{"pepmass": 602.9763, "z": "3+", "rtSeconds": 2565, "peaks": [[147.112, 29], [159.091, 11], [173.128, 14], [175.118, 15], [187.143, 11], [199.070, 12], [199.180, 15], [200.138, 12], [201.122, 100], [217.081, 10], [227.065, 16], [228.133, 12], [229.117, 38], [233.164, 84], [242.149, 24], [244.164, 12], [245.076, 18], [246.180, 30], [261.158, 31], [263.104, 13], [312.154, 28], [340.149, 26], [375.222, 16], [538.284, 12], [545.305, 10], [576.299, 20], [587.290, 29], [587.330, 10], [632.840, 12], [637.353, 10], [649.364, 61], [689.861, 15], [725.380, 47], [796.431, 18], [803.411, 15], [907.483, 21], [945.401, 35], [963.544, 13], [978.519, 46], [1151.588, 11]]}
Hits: {"EDIANLGYKDDVVEVK": 0.99}
Mods: none
Molecular formula: C79H127N19O29
Theoretical neutral mass: 1805.9047 Da
Cleavages seen: 9 of 15
Measured neutral mass: 1805.907 Da
Order taken from the database: E1-D2, G7-K9, D10-V13
Explained peaks:
mz,ion
147.112,y1
217.081,a2
227.065,b2-H2O
245.076,b2
246.180,y2
340.149,b3-H2O
375.222,y3
576.299,y10^2
632.840,y11^2
689.861,y12^2
725.380,y13^2
803.411,y7
1151.588,y10

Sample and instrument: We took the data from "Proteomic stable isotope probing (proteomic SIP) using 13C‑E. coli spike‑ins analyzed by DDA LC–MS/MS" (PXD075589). The sample: organism: mouse gut microbiome with Escherichia coli spike-in; material: feces peptides spiked with E. coli peptides; treatment: 13C-labeled E. coli peptide spike-in; dose: 50 atom% 13C. Enzyme used for proteolysis: trypsin. Fragmentation was carried out by HCD, with Orbitrap Fusion as the instrument.